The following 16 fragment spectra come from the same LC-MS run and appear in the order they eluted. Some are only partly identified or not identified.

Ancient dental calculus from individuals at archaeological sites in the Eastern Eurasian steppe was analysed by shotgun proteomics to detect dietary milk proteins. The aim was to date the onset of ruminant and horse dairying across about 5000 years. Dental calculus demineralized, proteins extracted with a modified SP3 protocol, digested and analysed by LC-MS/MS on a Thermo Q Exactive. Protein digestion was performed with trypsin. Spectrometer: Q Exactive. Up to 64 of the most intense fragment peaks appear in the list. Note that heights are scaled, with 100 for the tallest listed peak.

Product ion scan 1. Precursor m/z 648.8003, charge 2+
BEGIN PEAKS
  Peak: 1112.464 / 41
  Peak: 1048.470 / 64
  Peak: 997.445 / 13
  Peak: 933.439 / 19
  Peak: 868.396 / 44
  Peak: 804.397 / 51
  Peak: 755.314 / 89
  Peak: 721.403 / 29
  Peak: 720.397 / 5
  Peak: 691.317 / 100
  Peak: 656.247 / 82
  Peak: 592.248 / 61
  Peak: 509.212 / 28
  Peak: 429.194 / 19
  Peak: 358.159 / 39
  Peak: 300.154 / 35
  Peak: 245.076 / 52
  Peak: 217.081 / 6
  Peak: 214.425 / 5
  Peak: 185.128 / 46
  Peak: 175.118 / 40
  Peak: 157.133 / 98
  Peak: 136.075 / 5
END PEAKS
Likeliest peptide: ALDELVM(+15.99)GM(+31.99)GGR, very likely
Error: +0.8 ppm
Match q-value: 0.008
Precursor neutral mass: 1295.586 Da
Peak assignments: 691.317 = y7-64, 157.133 = a2, 755.314 = y7, 656.247 = y6, 1048.470 = y10-64, 592.248 = y6-64, 245.076 = int(DE), 804.397 = y8-64, 185.128 = b2, 868.396 = y8, 1112.464 = y10, 175.118 = y1, 358.159 = int(LDE), 300.154 = b3, 509.212 = y5, 429.194 = b4, 933.439 = y9-64, 997.445 = y9, 217.081 = int(DE-28)

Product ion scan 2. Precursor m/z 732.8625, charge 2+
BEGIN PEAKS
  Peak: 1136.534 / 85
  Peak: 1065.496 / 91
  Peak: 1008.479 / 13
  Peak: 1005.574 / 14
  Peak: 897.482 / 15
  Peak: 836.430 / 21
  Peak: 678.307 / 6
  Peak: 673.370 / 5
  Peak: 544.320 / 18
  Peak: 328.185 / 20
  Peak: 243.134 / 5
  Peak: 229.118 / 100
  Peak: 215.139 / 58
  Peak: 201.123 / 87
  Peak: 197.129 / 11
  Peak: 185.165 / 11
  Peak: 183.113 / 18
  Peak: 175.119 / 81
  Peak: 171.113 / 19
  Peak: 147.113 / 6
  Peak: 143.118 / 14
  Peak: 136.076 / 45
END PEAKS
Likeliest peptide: DLVAGGDYEGAVAAR picked at isotope +1, near certain
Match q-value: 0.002
Precursor neutral mass: 1463.710 Da (M+1 peak)
Peak assignments: 229.118 = b2, 1065.496 = y11, 201.123 = a2, 1136.534 = y12, 175.119 = y1, 136.076 = imm(Y), 836.430 = y8, 328.185 = b3, 171.113 = int(VA), 544.320 = y6, 143.118 = int(VA-28), 1008.479 = y10, 673.370 = y7

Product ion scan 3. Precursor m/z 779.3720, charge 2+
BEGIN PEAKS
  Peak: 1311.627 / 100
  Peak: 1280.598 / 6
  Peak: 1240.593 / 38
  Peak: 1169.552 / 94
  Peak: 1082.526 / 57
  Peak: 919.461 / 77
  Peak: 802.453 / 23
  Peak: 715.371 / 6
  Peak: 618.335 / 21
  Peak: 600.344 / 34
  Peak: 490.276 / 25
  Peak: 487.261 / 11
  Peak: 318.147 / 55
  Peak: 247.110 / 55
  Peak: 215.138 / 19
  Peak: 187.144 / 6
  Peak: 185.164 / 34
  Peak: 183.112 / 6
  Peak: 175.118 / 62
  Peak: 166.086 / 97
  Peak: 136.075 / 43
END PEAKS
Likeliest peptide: NMAASYGFDISGPAR picked at isotope +1, very likely
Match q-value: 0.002
Precursor neutral mass: 1556.729 Da (M+1 peak)
Peak assignments: 1311.627 = y13, 1169.552 = y11, 919.461 = y9, 175.118 = y1, 1082.526 = y10, 136.075 = imm(Y), 1240.593 = y12, 600.344 = y6, 487.261 = y5, 715.371 = y7

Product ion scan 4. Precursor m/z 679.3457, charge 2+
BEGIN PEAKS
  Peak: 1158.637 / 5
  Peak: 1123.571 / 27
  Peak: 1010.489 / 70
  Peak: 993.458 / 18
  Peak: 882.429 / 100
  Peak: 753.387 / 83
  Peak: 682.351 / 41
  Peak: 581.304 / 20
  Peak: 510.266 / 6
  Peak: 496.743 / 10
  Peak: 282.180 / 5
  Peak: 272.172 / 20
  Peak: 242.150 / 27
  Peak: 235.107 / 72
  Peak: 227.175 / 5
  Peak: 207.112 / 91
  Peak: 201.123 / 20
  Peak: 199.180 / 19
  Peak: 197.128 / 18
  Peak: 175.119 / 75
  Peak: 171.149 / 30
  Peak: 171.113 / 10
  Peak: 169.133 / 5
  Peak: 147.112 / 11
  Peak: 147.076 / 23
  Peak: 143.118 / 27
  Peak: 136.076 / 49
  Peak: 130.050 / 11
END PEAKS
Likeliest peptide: SFLQEATATAYR, near certain
Error: +7.0 ppm
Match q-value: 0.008
Precursor neutral mass: 1356.677 Da
Termini: one end was not made by the enzyme
Peak assignments: 882.429 = y8, 207.112 = a2, 753.387 = y7, 175.119 = y1, 235.107 = b2, 1010.489 = y9, 136.076 = imm(Y), 682.351 = y6, 1123.571 = y10, 242.150 = int(LQ), 581.304 = y5, 993.458 = y9-17, 496.743 = y9-18(2+), 510.266 = y4

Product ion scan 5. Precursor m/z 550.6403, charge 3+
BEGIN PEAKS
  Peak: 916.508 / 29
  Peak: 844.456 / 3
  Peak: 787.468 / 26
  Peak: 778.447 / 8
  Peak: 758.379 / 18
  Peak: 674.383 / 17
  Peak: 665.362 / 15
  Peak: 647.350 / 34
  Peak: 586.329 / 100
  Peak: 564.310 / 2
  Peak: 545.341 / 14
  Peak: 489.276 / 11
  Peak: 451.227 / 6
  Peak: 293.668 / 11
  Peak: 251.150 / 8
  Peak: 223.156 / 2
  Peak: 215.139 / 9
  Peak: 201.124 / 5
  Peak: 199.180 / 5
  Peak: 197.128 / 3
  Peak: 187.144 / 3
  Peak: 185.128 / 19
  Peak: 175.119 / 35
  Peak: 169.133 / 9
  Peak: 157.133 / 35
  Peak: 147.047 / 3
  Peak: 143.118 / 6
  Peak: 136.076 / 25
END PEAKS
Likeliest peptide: HIAEITLLGDPGAVSR picked at isotope +1, near certain
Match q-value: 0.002
Precursor neutral mass: 1648.899 Da (M+1 peak)
Peak assignments: 586.329 = y6, 175.119 = y1, 157.133 = int(IA-28), 647.350 = b6-18, 185.128 = int(IA), 758.379 = y8, 665.362 = b6, 489.276 = y5, 293.668 = y6(2+), 215.139 = int(IT), 778.447 = b7, 251.150 = b2, 451.227 = b4, 197.128 = int(IT-18), 187.144 = int(IT-28), 223.156 = a2, 564.310 = b5

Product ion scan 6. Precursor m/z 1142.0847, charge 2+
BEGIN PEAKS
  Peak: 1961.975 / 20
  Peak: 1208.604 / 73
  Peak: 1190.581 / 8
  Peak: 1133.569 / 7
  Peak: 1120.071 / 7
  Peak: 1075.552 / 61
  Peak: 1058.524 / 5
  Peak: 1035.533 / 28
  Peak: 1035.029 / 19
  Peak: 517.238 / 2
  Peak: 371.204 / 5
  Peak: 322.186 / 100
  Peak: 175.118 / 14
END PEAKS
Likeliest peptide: VDRPTPLQWN(+0.98)QAIQTPDFR, very likely
Error: +4.6 ppm
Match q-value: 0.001
Precursor neutral mass: 2282.155 Da
Peak assignments: 322.186 = y2, 1208.604 = b10, 1075.552 = y9, 1035.533 = y17(2+) 13C, 1961.975 = b17, 1035.029 = y17(2+), 175.118 = y1, 1190.581 = y10, 1133.569 = precursor-17(2+), 1058.524 = y9-17, 371.204 = b3, 517.238 = y4-17

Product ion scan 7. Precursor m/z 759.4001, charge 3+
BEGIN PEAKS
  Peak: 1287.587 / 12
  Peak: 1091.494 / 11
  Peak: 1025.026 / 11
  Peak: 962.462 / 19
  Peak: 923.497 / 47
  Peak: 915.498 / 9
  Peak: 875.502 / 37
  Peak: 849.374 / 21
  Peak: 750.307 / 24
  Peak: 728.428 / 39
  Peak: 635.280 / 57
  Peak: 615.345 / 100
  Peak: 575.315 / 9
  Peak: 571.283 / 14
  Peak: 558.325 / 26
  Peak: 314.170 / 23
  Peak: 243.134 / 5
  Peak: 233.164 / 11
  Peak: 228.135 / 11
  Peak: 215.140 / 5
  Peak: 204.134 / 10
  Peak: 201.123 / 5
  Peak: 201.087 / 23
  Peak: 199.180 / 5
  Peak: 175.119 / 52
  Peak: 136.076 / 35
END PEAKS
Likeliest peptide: AGVSDPDRPTGSFLFLGPTGVGK picked at isotope +1, very likely
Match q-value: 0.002
Precursor neutral mass: 2275.178 Da (M+1 peak)
Peak assignments: 615.345 = y7, 923.497 = y18(2+), 728.428 = y8, 875.502 = y9, 558.325 = y6, 1287.587 = b13, 228.135 = b3, 204.134 = y2

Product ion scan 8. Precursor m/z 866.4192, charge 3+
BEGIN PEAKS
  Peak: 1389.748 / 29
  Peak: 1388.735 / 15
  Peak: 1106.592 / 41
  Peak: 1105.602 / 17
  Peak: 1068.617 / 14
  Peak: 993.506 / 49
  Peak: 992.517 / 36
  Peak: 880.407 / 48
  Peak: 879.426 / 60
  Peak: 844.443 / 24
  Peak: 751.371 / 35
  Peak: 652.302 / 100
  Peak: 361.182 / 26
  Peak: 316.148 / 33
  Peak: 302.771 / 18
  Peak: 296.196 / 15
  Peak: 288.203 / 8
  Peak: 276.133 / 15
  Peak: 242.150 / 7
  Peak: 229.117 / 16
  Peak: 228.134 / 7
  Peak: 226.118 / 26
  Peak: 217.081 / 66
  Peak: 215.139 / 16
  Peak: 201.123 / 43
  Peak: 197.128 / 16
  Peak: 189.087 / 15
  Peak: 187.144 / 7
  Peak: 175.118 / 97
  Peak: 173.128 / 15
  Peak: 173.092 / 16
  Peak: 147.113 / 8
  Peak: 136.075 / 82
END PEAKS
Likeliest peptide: SEVFSTAEDN(+0.98)QPSVLIQVYQGER, long shot; alternatively SEVFSTAEDNQ(+0.98)PSVLIQVYQGER, long shot; alternatively SEVFSTAEDNQPSVLIQVYQGER picked at isotope +1, long shot; alternatively SEVFSTAEDNQPSVLIQ(+0.98)VYQGER, long shot
Precursor neutral mass: 2596.236 Da
Peak assignments (best match): 652.302 = y5, 175.118 = y1, 136.075 = imm(Y), 217.081 = b2, 879.426 = y7, 201.123 = int(EV-28), 992.517 = y8, 751.371 = y6, 316.148 = b3, 361.182 = y3, 226.118 = int(QP), 1105.602 = y9, 229.117 = int(EV), 173.092 = int(TA), 1388.735 = y12, 189.087 = a2, 228.134 = int(QV), 242.150 = int(IQ)

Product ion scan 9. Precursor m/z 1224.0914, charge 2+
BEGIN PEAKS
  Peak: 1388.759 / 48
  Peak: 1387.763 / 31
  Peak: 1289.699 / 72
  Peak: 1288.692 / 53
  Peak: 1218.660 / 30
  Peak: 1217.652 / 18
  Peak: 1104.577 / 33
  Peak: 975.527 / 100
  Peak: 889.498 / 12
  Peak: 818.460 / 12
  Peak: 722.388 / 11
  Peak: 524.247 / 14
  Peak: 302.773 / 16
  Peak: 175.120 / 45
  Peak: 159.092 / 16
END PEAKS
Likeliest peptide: EQWDDGNNVVALEPGVVVAYDR picked at isotope +2, likely; alternatively EQWDDGNN(+0.98)VVALEPGVVVAYDR picked at isotope +1, long shot
Either deamidation, or the instrument picked a heavier isotope.
Precursor neutral mass: 2446.168 Da (M+2 peak)
Peak assignments (best match): 975.527 = y9, 1289.699 = y12 13C, 1288.692 = y12, 1388.759 = y13 13C, 175.120 = y1, 1104.577 = y10, 1387.763 = y13, 1218.660 = y11 13C, 1217.652 = y11, 159.092 = imm(W), 524.247 = y4, 722.388 = y6

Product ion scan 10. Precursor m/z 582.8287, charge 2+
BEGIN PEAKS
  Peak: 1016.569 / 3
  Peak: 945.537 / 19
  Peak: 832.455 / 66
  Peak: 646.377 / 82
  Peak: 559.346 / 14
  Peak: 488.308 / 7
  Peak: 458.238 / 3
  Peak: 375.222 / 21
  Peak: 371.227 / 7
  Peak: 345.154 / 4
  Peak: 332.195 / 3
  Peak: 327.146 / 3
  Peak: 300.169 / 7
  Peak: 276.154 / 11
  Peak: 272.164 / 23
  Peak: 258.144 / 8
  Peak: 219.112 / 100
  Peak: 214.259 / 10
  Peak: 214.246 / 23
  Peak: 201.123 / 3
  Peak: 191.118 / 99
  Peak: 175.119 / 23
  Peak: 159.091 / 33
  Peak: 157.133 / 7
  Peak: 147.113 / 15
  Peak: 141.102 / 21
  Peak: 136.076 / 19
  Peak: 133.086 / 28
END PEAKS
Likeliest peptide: FALWSALVEK picked at isotope +1, near certain
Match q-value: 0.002
Precursor neutral mass: 1163.643 Da (M+1 peak)
Peak assignments: 219.112 = b2, 191.118 = a2, 646.377 = y6, 832.455 = y7, 159.091 = imm(W), 375.222 = y3, 945.537 = y8, 147.113 = y1, 559.346 = y5, 276.154 = y2, 258.144 = y2-18, 371.227 = int(SALV), 300.169 = int(LW), 488.308 = y4, 345.154 = int(WSA), 458.238 = int(ALWS), 332.195 = b3, 1016.569 = y9, 327.146 = int(WSA-18)

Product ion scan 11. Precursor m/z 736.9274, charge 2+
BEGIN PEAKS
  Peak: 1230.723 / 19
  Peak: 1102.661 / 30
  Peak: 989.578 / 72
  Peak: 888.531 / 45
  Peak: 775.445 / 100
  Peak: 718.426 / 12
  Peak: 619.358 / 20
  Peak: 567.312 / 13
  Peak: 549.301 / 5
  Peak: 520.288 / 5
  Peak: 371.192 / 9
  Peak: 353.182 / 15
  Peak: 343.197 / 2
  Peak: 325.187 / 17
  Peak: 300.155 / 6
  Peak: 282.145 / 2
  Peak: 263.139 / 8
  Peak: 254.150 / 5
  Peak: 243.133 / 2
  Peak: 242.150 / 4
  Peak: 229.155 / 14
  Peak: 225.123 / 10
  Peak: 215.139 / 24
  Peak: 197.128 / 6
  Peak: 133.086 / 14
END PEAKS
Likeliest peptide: ELGALTIGVVTRPF, near certain
Error: +0.3 ppm
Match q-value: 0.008
Precursor neutral mass: 1471.840 Da
Termini: one end was not made by the enzyme
Peak assignments: 775.445 = y7, 989.578 = y9, 888.531 = y8, 1102.661 = y10, 215.139 = a2, 619.358 = y5, 1230.723 = y12, 353.182 = b4-18, 567.312 = b6-18, 718.426 = y6, 225.123 = b2-18, 371.192 = b4, 263.139 = y2, 300.155 = b3, 520.288 = y4, 242.150 = int(LGA), 282.145 = b3-18, 343.197 = a4, 243.133 = b2

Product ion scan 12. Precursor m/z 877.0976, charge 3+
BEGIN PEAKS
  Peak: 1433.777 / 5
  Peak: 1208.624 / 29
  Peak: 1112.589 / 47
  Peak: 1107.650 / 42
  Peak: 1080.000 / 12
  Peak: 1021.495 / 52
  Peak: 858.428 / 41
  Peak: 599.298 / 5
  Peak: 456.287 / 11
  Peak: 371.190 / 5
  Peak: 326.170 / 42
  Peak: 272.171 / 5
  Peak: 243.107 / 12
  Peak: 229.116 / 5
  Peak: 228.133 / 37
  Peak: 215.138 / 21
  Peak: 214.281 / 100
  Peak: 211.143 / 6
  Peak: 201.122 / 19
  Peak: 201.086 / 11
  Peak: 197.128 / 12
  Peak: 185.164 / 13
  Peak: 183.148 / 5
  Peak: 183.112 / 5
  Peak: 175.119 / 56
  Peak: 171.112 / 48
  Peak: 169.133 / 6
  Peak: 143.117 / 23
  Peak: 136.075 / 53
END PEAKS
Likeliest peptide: VAGLEGGADDYM(+15.99)PKPFSFEELLAR picked at isotope +1, very likely
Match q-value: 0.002
Precursor neutral mass: 2628.271 Da (M+1 peak)
Peak assignments: 175.119 = y1, 136.075 = imm(Y), 171.112 = b2, 228.133 = b3, 1208.624 = y10, 143.117 = a2, 1080.000 = y19(2+), 1433.777 = y12, 371.190 = int(AGLE)

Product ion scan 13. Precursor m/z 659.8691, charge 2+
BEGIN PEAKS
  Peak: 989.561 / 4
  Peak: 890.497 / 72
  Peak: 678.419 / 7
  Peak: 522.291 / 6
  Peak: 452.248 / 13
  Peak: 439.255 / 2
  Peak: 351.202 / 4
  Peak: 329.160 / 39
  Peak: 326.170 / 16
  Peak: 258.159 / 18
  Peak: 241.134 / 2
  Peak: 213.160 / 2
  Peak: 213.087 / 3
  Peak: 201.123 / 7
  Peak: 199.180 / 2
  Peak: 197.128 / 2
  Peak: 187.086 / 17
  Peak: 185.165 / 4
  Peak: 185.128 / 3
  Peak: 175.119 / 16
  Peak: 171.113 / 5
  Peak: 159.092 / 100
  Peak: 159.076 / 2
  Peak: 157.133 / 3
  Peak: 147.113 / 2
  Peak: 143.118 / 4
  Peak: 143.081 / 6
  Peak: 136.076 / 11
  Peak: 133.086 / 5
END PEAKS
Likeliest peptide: AAWVPDLLTFGK picked at isotope +1, near certain
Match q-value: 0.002
Precursor neutral mass: 1317.724 Da (M+1 peak)
Peak assignments: 159.092 = imm(W), 890.497 = y8, 329.160 = b3, 326.170 = int(PDL), 452.248 = y4, 678.419 = y6, 143.081 = b2, 351.202 = y3, 989.561 = y9, 213.087 = int(PD), 197.128 = int(VP), 439.255 = int(PDLL), 147.113 = y1

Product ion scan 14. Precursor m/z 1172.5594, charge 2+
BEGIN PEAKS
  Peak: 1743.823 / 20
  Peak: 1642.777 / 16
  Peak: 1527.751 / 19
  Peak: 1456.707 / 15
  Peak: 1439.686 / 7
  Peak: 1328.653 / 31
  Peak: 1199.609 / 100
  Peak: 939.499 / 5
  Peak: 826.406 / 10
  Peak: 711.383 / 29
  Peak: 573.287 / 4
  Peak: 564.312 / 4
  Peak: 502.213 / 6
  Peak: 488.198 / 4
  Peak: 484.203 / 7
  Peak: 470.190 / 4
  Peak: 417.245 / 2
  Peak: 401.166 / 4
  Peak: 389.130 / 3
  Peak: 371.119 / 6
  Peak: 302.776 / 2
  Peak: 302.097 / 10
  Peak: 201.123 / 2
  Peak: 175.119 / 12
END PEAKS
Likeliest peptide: LSN(+0.98)GEVTDAQEPYLDFFLER, very likely
Error: +5.8 ppm
Precursor neutral mass: 2343.104 Da
Peak assignments: 1199.609 = y9, 1328.653 = y10, 711.383 = y5, 1743.823 = y14, 1527.751 = y12, 1642.777 = y13, 1456.707 = y11, 175.119 = y1, 826.406 = y6, 302.097 = int(N(+0.98)GE), 484.203 = b5-18, 1439.686 = y11-17, 502.213 = b5, 939.499 = y7, 564.312 = y4, 401.166 = int(N(+0.98)GEV), 389.130 = int(SN(+0.98)GE), 201.123 = b2, 417.245 = y3

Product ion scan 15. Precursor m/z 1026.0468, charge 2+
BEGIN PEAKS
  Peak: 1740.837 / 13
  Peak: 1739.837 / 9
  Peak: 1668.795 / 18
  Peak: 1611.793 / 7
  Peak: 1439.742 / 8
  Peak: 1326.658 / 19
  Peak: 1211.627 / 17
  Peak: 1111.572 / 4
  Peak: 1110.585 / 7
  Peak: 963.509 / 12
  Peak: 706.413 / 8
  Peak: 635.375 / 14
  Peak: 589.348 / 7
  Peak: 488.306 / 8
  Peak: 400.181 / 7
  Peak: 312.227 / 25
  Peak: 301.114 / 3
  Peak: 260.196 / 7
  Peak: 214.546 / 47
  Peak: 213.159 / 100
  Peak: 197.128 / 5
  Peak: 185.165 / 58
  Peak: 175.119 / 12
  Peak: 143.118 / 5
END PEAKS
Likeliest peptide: VIVAGGDLDTFQ(+0.98)QAFDILK, toss-up; alternatively VIVAGGDLDTFQQ(+0.98)AFDILK, toss-up
The site of the modification is ambiguous.
Precursor neutral mass: 2050.079 Da
Peak assignments (best match): 213.159 = b2, 185.165 = a2, 312.227 = b3, 1326.658 = y11, 1668.795 = y15, 1211.627 = y10, 635.375 = y5, 1740.837 = y16 13C, 963.509 = y8, 1739.837 = y16, 488.306 = y4, 1439.742 = y12, 706.413 = y6, 1611.793 = y14, 260.196 = y2, 1110.585 = y9, 301.114 = int(AGGD)

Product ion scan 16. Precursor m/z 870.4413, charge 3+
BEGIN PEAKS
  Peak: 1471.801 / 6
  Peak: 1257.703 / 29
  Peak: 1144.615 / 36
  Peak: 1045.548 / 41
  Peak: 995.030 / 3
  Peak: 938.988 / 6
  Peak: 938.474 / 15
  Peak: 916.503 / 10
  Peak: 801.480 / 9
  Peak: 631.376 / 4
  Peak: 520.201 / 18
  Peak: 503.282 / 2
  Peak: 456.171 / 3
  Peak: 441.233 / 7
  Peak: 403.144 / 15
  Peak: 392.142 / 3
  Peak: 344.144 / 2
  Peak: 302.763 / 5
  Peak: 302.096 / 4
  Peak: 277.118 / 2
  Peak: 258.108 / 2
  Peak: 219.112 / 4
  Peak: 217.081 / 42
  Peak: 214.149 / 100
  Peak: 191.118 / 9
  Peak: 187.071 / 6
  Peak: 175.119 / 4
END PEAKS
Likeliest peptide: TDADAFLGAFQ(+0.98)DVLVEN(+0.98)VAKGEAVK, very likely
Error: +4.3 ppm
Precursor neutral mass: 2608.302 Da
Peak assignments: 217.081 = b2, 1045.548 = y10, 1144.615 = y11, 1257.703 = y12, 938.474 = y18(2+), 403.144 = b4, 916.503 = y9, 191.118 = int(AF-28), 801.480 = y8, 187.071 = int(DA), 1471.801 = y14, 302.096 = int(DAD), 631.376 = y6, 219.112 = int(AF), 456.171 = b5-18, 995.030 = y19(2+), 392.142 = int(FQ(+0.98)D), 344.144 = int(Q(+0.98)DV), 503.282 = y5, 277.118 = int(FQ(+0.98)), 258.108 = int(ADA)